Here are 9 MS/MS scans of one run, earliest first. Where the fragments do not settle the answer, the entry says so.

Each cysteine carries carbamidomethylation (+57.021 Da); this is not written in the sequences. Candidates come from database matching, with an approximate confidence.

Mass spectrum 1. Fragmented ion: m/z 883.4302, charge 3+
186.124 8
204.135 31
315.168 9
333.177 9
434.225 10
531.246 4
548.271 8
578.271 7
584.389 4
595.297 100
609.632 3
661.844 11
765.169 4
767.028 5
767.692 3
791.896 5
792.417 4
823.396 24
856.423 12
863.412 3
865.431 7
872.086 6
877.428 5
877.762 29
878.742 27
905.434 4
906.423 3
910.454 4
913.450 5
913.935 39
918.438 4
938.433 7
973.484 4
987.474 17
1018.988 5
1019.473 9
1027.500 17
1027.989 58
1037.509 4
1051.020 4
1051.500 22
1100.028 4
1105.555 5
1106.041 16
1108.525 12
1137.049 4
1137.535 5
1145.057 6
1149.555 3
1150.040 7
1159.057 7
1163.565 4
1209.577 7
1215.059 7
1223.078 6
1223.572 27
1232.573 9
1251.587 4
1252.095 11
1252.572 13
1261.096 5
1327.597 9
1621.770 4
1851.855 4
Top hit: RVSHDPFAQQRPYENFQNTEGK (0.99)
Bonds covered: 12 of 21
Order not fixed by the main ion series: R1-D5, P6-F7, Q9-R11, P12-Y13, F16-Q17
Marked peaks: 186.124 is y2-H2O, 204.135 is y2, 315.168 is y3-H2O, 333.177 is y3, 434.225 is y4, 531.246 is y5-NH3, 548.271 is y5, 578.271 is b5-NH3, 595.297 is b5, 661.844 is b11^2, 791.896 is b13^2, 823.396 is y7, 856.423 is b14^2, 877.428 is precursor-H2O^3, 877.762 is precursor-NH3^3, 905.434 is y15^2, 910.454 is b8, 913.450 is b15^2, 1018.988 is y17-NH3^2, 1027.500 is y17^2, 1051.020 is b17^2, 1149.555 is b10-NH3, 1150.040 is b19-NH3^2, 1223.078 is b20^2, 1251.587 is b21^2

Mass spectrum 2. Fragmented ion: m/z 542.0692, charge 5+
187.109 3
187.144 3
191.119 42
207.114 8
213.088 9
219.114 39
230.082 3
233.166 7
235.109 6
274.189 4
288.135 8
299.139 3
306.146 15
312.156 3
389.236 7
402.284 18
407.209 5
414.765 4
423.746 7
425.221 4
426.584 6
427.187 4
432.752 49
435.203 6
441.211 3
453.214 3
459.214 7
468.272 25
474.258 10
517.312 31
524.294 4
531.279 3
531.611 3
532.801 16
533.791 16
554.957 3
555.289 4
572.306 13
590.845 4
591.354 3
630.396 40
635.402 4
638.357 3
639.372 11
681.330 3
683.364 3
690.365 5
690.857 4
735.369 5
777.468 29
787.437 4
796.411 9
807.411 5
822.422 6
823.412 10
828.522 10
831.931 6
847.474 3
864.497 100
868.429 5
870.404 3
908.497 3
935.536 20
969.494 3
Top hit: KNGGTLYYM[+15.9949]APEHLNDVNAKPTEK (0.60); or none of these (0.40)
Marked peaks: 441.211 is b5-NH3, 474.258 is y4, 531.279 is y14^3, 531.611 is y14^3 M+1, 554.957 is y15^3, 555.289 is y15^3 M+1, 683.364 is y12^2, 787.437 is y7, 796.411 is y14^2, 823.412 is y15-NH3^2, 831.931 is y15^2
Probable co-eluting peptide: FASFIDKVR (2+), giving 219.114 is b2, 274.189 is y2, 306.146 is b3, 402.284 is y3, 453.214 is b4, 517.312 is y4, 630.396 is y5, 681.330 is b6, 777.468 is y6, 864.497 is y7, 908.497 is b8, 935.536 is y8

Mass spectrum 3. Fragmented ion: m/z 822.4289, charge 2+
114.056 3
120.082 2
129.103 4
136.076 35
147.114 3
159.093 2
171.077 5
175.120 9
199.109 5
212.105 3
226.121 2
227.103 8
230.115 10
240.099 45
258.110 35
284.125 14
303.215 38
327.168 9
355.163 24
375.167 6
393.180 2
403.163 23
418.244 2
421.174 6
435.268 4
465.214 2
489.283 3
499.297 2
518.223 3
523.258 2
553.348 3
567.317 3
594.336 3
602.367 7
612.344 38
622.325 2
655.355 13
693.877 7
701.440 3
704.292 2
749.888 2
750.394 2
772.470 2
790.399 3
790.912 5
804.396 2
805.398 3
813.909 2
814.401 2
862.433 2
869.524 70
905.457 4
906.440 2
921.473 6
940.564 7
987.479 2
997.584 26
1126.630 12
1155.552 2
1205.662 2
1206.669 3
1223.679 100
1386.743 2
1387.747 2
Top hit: [+42.0106]-AGSYPEGAPAVLADKR (0.99)
Bonds covered: 15 of 15
Order not fixed by the main ion series: none
Marked peaks: 114.056 is b1, 136.076 is imm Y, 171.077 is b2, 175.120 is y1, 199.109 is int(PE-CO), 226.121 is int(GAP), 227.103 is int(PE), 230.115 is a3, 240.099 is b3-H2O, 258.110 is b3, 284.125 is int(PEG), 303.215 is y2, 355.163 is int(PEGA), 393.180 is a4, 403.163 is b4-H2O, 418.244 is y3, 421.174 is b4, 435.268 is y8^2, 489.283 is y4, 499.297 is y10^2, 518.223 is b5, 567.317 is int(PAVLAD), 602.367 is y5, 612.344 is y12^2, 693.877 is y13^2, 701.440 is y6, 704.292 is b7, 772.470 is y7, 813.909 is precursor-NH3^2, 869.524 is y8, 940.564 is y9, 997.584 is y10, 1126.630 is y11, 1205.662 is y12-H2O, 1223.679 is y12, 1386.743 is y13, 1387.747 is y13 M+1

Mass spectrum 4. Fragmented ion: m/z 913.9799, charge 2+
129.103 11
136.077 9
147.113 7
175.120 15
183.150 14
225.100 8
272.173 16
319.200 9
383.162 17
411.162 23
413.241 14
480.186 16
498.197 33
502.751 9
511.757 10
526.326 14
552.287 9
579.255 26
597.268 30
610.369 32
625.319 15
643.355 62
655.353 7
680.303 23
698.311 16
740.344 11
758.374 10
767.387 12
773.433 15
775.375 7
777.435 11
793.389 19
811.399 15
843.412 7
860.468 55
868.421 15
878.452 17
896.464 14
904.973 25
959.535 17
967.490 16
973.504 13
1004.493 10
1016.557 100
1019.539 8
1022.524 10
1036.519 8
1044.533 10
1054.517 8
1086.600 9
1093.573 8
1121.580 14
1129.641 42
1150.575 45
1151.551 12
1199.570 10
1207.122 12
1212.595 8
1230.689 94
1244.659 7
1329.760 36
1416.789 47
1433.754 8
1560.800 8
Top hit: ASDHSVTLGVSYPQLPR (0.99)
Bonds covered: 13 of 16
Order not fixed by the main ion series: S2-D3, P13-L15
Marked peaks: 136.077 is imm Y, 175.120 is y1, 225.100 is int(HS), 272.173 is y2, 411.162 is b4, 480.186 is b5-H2O, 498.197 is b5, 579.255 is b6-H2O, 597.268 is b6, 610.369 is y5, 680.303 is b7-H2O, 698.311 is b7, 773.433 is y6, 777.435 is y14^2, 793.389 is b8-H2O, 811.399 is b8, 860.468 is y7, 868.421 is b9, 878.452 is y16^2, 904.973 is precursor-H2O^2, 959.535 is y8, 967.490 is b10, 1016.557 is y9, 1036.519 is b11-H2O, 1054.517 is b11, 1129.641 is y10, 1199.570 is b12-H2O, 1230.689 is y11, 1329.760 is y12, 1416.789 is y13

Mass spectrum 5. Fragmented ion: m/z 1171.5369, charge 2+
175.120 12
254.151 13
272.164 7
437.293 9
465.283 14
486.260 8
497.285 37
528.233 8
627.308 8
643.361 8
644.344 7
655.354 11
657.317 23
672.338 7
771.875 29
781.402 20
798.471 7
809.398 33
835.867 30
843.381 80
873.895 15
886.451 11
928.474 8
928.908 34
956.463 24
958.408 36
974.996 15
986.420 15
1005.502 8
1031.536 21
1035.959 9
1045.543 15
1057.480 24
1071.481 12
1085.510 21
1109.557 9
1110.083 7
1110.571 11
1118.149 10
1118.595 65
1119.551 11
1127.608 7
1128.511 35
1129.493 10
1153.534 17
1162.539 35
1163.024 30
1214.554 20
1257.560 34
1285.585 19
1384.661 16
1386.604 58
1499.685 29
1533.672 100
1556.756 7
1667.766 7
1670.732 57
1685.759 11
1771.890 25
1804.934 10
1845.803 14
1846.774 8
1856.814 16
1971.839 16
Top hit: VTAVDWHFEEAVDGECPPQR (0.99)
Bonds covered: 15 of 19
Order not fixed by the main ion series: V1-T2, G14-E15, P17-Q19
Marked peaks: 175.120 is y1, 254.151 is b3-H2O, 272.164 is b3, 486.260 is b5, 497.285 is y4, 644.344 is a6, 657.317 is y5, 672.338 is b6, 781.402 is a7, 809.398 is b7, 835.867 is y14^2, 843.381 is y7, 928.474 is a8, 928.908 is y15^2, 956.463 is b8, 958.408 is y8, 986.420 is y16^2, 1035.959 is y17^2, 1057.480 is y9, 1071.481 is y18^2, 1085.510 is b9, 1128.511 is y10, 1162.539 is precursor-H2O^2, 1163.024 is precursor-NH3^2, 1214.554 is b10, 1257.560 is y11, 1285.585 is b11, 1384.661 is b12, 1386.604 is y12, 1499.685 is b13, 1533.672 is y13, 1670.732 is y14, 1685.759 is b15, 1856.814 is y15, 1971.839 is y16

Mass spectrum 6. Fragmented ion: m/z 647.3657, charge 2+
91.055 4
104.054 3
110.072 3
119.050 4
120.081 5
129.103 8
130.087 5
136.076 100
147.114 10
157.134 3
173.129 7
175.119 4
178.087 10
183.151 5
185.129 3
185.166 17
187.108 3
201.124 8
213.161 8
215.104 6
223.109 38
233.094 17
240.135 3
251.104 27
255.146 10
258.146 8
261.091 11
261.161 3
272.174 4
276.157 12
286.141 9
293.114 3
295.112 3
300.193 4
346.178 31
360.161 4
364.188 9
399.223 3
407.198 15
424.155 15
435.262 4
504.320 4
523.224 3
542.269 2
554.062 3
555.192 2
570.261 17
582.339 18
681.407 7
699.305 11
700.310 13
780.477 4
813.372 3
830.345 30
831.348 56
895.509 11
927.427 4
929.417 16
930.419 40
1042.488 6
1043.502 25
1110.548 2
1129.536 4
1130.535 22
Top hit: DVAIDVVPPNVR (0.90)
Bonds covered: 7 of 11
Order not fixed by the main ion series: D1-V2, P8-V11
Marked peaks: 175.119 is y1, 187.108 is a2, 215.104 is b2, 258.146 is a3, 286.141 is b3, 399.223 is b4, 582.339 is y5, 681.407 is y6, 780.477 is y7, 895.509 is y8
Probable co-eluting peptide: YSLVMEYMEK (2+), giving 147.114 is y1, 251.104 is b2, 276.157 is y2, 364.188 is b3, 407.198 is y3, 570.261 is y4, 699.305 is y5, 830.345 is y6, 929.417 is y7, 1129.536 is y9

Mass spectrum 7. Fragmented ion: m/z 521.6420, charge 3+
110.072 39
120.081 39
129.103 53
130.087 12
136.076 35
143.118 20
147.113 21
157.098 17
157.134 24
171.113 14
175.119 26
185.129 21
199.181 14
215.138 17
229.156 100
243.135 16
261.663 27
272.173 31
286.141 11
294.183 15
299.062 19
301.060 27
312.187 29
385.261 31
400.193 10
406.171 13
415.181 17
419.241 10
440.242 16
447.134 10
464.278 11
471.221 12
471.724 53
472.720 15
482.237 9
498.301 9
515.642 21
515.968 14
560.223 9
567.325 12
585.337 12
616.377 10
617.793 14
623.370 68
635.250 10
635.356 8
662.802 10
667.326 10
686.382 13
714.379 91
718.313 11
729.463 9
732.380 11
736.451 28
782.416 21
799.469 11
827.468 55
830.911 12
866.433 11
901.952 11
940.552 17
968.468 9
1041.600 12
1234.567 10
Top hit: RLDLSELLTHIPR (0.99)
Bonds covered: 9 of 12
Order not fixed by the main ion series: R1-L4
Marked peaks: 110.072 is imm H, 175.119 is y1, 261.663 is y4^2, 272.173 is y2, 312.187 is y5^2, 385.261 is y3, 498.301 is b4, 515.642 is precursor-H2O^3, 515.968 is precursor-NH3^3, 567.325 is b5-H2O, 585.337 is b5, 623.370 is y5, 686.382 is b12-NH3^2, 714.379 is b6, 736.451 is y6, 799.469 is a7, 827.468 is b7, 940.552 is b8, 1041.600 is b9

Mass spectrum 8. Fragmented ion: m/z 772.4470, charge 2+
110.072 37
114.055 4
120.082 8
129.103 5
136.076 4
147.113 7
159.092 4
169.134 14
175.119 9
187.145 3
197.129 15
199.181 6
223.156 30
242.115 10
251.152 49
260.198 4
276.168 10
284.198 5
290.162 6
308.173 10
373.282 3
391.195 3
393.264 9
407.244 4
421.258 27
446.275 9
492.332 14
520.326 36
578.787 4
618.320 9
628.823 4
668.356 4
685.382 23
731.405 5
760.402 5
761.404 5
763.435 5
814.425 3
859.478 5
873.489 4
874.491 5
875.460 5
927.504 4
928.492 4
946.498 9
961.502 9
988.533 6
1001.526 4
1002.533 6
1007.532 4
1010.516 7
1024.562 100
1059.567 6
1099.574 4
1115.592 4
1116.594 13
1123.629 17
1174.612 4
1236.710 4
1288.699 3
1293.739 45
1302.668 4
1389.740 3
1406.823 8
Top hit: HLGLVPLEPGGWLR (0.99)
Bonds covered: 9 of 13
Order not fixed by the main ion series: P9-L13
Marked peaks: 110.072 is imm H, 159.092 is imm W, 175.119 is y1, 223.156 is a2, 251.152 is b2, 284.198 is int(LGL), 290.162 is b3-H2O, 308.173 is b3, 393.264 is a4, 421.258 is b4, 492.332 is a5, 520.326 is b5, 668.356 is y6-NH3, 685.382 is y6, 763.435 is precursor-H2O^2, 814.425 is y7, 927.504 is y8, 1007.532 is y9-NH3, 1024.562 is y9, 1123.629 is y10, 1236.710 is y11, 1293.739 is y12, 1406.823 is y13
Probable co-eluting peptide: VPVFGTSTHTLDISQLGDLGTR (3+), giving 197.129 is b2, 276.168 is y2, 446.275 is y4, 618.320 is y6, 731.405 is y7, 946.498 is y9, 1174.612 is y11

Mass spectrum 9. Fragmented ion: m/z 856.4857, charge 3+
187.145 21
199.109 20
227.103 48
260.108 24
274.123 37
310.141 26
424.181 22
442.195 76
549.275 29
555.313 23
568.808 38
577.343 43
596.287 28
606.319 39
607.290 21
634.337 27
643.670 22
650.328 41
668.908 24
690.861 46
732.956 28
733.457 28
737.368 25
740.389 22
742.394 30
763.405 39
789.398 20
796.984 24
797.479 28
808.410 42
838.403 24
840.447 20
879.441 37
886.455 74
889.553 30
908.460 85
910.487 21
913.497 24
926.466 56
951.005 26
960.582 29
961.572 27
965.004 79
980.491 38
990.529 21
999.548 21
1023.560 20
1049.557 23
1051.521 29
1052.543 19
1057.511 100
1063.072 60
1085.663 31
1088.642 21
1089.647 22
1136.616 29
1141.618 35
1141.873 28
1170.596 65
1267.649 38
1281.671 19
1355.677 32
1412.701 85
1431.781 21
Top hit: EKRPEAAQLLEDVQAALKPFSVK (0.90)
Bonds covered: 8 of 22
Order not fixed by the main ion series: E1-Q8, E11-D12, A16-K18, P19-K23
Marked peaks: 577.343 is y5, 690.861 is b12^2, 740.389 is b13^2, 889.553 is y8, 910.487 is b8, 960.582 is y9, 1023.560 is b9, 1088.642 is y10, 1089.647 is y10 M+1, 1431.781 is y13

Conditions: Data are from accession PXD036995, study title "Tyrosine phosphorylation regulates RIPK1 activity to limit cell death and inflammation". Biological source: Homo sapiens. Experimental condition: strain: HEK293T; material: cells; genotype: overexpression of Flag-tagged human RIPK1; treatment: anti-Flag pull-down of Flag-RIPK1; extract: anti-Flag immunoprecipitate, in-gel tryptic digest. Proteins were digested with trypsin. The fragmentation method was HCD, and the measurements were made on Orbitrap Fusion.